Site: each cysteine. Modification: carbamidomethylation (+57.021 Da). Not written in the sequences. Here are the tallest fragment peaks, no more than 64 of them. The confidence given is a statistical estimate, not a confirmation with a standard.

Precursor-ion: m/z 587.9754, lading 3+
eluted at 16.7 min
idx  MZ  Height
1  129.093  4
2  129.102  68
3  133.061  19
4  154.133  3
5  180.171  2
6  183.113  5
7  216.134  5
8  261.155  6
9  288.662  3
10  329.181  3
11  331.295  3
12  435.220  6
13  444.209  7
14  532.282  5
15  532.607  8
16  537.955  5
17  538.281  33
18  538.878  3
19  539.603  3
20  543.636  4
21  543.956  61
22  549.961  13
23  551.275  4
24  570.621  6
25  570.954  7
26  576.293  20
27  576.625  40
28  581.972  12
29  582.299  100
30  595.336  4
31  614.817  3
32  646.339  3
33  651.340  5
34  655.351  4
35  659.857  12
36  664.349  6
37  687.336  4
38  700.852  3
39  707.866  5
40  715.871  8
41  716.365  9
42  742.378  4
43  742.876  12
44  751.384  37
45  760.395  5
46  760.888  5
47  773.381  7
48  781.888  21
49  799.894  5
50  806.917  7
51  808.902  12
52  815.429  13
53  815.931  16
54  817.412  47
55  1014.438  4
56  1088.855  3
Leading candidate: KAEDEKQRDKVSSKN [firm, 99%]
Modifications: none
Chemical formula: C71H124N24O28
Calculated monoisotopic mass: 1760.9017 Da
Cleavages seen: 10 of 14
Source protein: Heat shock cognate 71 kDa protein (HSPA8, P11142)
Taxon: Homo sapiens
Observed mass: 1760.904 Da
Peptide ends: one end was not made by the enzyme
Residues the ladder does not order: K6-K10
Ion assignments: 582.299 is precursor-NH3 3+; 817.412 is y14 2+; 751.384 is b13 2+; 781.888 is y13 2+; 133.061 is y1; 815.931 is b14 2+ M+1; 815.429 is b14 2+; 659.857 is y11 2+; 742.876 is b13-NH3 2+; 808.902 is y14-NH3 2+; 581.972 is precursor-H2O 3+; 444.209 is b4; 773.381 is y13-NH3 2+; 806.917 is b14-NH3 2+; 435.220 is y4; 261.155 is y2; 664.349 is b11 2+; 651.340 is y11-NH3 2+; 707.866 is b12 2+; 183.113 is b2-NH3; 216.134 is int. SK; 595.336 is y10 2+; 742.378 is b13-H2O 2+; 655.351 is b11-H2O 2+; 614.817 is b10 2+; 329.181 is b3

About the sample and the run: Organism(s): Homo sapiens. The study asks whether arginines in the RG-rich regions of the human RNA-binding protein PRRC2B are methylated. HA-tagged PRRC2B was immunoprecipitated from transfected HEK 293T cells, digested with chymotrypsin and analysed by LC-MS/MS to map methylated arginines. Recorded for this sample: strain: HEK 293T; extract: chymotrypsin digest. The protein sample was treated with chymotrypsin for digestion. Fragmentation by HCD; spectra measured on Q Exactive.